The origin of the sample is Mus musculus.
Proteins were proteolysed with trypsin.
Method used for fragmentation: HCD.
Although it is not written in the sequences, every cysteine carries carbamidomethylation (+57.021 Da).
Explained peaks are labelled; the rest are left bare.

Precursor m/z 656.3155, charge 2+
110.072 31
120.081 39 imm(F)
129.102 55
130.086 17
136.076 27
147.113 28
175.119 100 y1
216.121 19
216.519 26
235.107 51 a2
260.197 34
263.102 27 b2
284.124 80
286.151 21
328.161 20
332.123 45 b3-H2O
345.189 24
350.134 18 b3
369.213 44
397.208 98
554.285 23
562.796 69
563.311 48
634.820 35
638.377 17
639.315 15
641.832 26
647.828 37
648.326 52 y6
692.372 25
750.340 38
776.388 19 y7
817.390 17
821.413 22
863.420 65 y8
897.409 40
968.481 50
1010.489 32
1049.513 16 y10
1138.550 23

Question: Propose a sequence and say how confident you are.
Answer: DFSVSQAEVSSR (prob. 99%)

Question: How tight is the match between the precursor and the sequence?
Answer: The expected m/z is 656.3124, making the error +4.7 ppm.

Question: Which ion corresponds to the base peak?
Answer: The m/z 175.119 peak is y1, meaning the last residue (R), charge 1+.

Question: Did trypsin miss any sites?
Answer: The peptide contains none.